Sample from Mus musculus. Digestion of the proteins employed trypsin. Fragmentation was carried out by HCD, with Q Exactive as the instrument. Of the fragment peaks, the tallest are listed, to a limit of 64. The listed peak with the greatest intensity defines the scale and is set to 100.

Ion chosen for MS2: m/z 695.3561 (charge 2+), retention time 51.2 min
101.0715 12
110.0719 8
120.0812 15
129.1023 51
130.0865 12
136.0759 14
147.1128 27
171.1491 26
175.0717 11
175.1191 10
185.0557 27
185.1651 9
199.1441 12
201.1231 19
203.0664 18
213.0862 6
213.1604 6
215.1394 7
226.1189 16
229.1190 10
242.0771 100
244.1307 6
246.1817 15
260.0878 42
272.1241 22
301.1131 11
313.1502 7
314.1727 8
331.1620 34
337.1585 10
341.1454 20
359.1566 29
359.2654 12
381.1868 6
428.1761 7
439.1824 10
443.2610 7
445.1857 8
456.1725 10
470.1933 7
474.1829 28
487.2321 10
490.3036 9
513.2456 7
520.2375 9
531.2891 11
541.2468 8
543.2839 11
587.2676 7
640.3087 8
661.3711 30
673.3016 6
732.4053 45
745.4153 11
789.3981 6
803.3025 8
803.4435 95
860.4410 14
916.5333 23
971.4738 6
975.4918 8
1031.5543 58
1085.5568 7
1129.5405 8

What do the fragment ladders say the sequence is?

The precursor has m/z 695.3561 and charge 2+, which gives a neutral mass of 1388.698 Da.

With water plus a proton (19.018) as the starting point, the y ladder from the C-terminus reads:
y1 147.1128: +128.0950 = K
y2 246.1817: +99.0689 = V
y3 359.2654: +113.0837 = L/I
y4 490.3036: +131.0382 = M
y6 661.3711: +171.0675 = maybe G + N; order not shown
y7 732.4053: +71.0342 = A
y8 803.4435: +71.0382 = A
y9 916.5333: +113.0898 = L/I
y10 1031.5543: +115.0210 = D
From the last y ion up to MH+: 358.15 = residues not identified by this step

b ladder, starting at 1.007 for a proton, read from the N-terminus:
b2 203.0664: +202.0591 = maybe A + M, or D + S; order not shown
b3 260.0878: +57.0214 = G
b4 359.1566: +99.0688 = V
b5 474.1829: +115.0263 = D
b6 587.2676: +113.0847 = L/I

That gives <gap 202.0591>GVDLAA<gap 171.0675>MLVK; these steps do not settle the rest. Any L could be I.

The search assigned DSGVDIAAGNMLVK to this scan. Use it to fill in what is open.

DS weighs 202.059, for the gap of 202.0591.
GN weighs 171.064, for the gap of 171.0675.
Peptide mass: 1388.697 Da (calculated).

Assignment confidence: very strong
Peak annotations: 147.1128 is y1, 246.1817 is y2, 359.2654 is y3, 490.3036 is y4, 661.3711 is y6, 732.4053 is y7, 803.4435 is y8, 916.5333 is y9, 1031.5543 is y10, 203.0664 is b2, 260.0878 is b3, 359.1566 is b4, 474.1829 is b5, 587.2676 is b6, 129.1023 is y1-H2O, 130.0865 is y1-NH3, 185.0557 is b2-H2O, 242.0771 is b3-H2O, 341.1454 is b4-H2O, 456.1725 is b5-H2O, 175.0717 is a2, 331.1620 is a4, 185.1651 is int. LV-CO, 201.1231 is int. DI-CO, 213.1604 is int. LV, 226.1189 is int. SGV-H2O, 229.1190 is int. DI, 244.1307 is int. SGV, 272.1241 is int. GVD